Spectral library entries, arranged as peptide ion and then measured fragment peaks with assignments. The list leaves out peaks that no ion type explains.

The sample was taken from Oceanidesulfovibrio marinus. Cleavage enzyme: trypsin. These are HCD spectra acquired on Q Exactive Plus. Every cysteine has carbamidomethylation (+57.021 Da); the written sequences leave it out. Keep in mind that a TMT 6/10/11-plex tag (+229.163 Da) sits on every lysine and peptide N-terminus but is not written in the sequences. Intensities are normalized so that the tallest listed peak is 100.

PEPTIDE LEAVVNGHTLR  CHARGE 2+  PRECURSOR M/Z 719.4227
- 110.071 [28.1] immonium H
- 158.092 [8.9] y1-NH3
- 175.119 [76.2] y1
- 230.170 [100.0] whole tag
- 315.259 [29.7] a1
- 343.254 [55.4] b1
- 472.296 [43.5] b2
- 543.333 [30.9] b3
- 567.314 [12.8] b9-NH3++
- 575.825 [15.6] b9++
- 583.331 [98.9] y5
- 623.858 [9.2] b10-NH3++
- 642.403 [33.2] b4
- 710.418 [23.8] precursor-H2O++
- 710.910 [92.3] precursor-NH3++
- 741.471 [20.1] b5
- 796.440 [12.5] y7
- 895.510 [10.0] y8
- 966.548 [21.5] y9
- 1095.588 [29.0] y10
P(correct): 99%

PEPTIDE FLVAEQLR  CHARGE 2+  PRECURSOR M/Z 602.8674
- 101.071 [3.3] immonium Q
- 112.087 [2.1] immonium R-NH3
- 120.081 [2.5] immonium F
- 158.092 [4.5] y1-NH3
- 175.119 [19.4] y1
- 201.087 [2.0] int AE
- 230.170 [20.2] whole tag
- 271.176 [3.4] y2-NH3
- 349.243 [4.5] a1
- 377.238 [10.1] b1
- 416.261 [7.2] y3
- 490.325 [6.9] b2
- 571.379 [100.0] b3-H2O
- 589.390 [8.6] b3
- 616.341 [4.1] y5
- 660.427 [6.7] b4
- 715.408 [4.7] y6
- 789.471 [8.5] b5
- 828.494 [7.5] y7
- 917.531 [6.1] b6
P(correct): 99%

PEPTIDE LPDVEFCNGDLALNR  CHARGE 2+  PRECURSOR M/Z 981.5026
- 175.119 [11.7] y1
- 213.087 [6.1] int PD
- 230.170 [65.4] whole tag
- 272.135 [5.1] y2-NH3
- 289.161 [3.6] y2
- 315.259 [47.8] a1
- 343.253 [100.0] b1
- 402.245 [3.0] y3
- 473.282 [3.6] y4
- 555.333 [34.2] b3
- 586.366 [37.0] y5
- 654.402 [5.4] b4
- 783.444 [8.5] b5
- 810.377 [4.8] y14++
- 930.513 [3.4] b6
- 972.989 [9.8] precursor-NH3++
- 1032.487 [4.2] y9
- 1179.557 [7.0] y10
- 1308.596 [4.9] y11
- 1376.634 [9.6] b10
- 1407.670 [14.7] y12
- 1619.747 [34.9] y14
P(correct): 99%

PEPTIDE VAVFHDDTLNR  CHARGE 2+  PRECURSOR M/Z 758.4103
- 175.119 [73.6] y1
- 230.170 [100.0] whole tag
- 301.243 [50.2] a1
- 329.238 [95.1] b1
- 400.275 [46.8] b2
- 499.343 [47.1] b3
- 503.292 [87.9] y4
- 618.320 [57.2] y5
- 646.414 [23.9] b4
- 749.402 [20.2] precursor-H2O++
- 749.901 [35.9] precursor-NH3++
- 870.404 [17.2] y7
- 898.497 [28.7] b6
- 1013.525 [38.5] b7
- 1017.473 [29.0] y8
- 1116.536 [14.8] y9
- 1187.578 [32.1] y10
P(correct): 99%